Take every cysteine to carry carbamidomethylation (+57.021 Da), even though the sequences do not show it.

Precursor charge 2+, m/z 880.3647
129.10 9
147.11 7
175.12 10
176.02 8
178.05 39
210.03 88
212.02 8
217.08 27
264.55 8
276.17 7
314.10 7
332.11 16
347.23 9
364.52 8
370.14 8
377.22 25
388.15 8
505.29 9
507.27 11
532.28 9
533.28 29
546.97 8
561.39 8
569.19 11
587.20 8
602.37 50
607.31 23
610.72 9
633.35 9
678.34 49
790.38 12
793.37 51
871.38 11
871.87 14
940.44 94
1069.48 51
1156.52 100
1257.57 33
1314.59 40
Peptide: TDDNGTSEFDATETTR
Reliability: 99%
PTMs: none; Explained intensity: 62%; Backbone bonds with an ion: 13 of 15; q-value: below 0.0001; Measured neutral mass: 1758.715 Da
Assignments: 175.12 y1+ +R, 276.17 y2+ +T, 377.22 y3+ +T, 607.31 y5+ +TE, 678.34 y6+ +A, 793.37 y7+ +D, 940.44 y8+ +F, 1069.48 y9+ +E, 1156.52 y10+ +S, 1257.57 y11+ +T, 1314.59 y12+ +G, 217.08 b2+ +TD, 332.11 b3+ +D, 314.10 b3-H2O+, 587.20 b6-NH3+, 871.38 parent-H2O++, 871.87 parent-NH3++, 388.15 internal DNGT

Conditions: Digestion: trypsin. What were the spectra measured on? Q Exactive.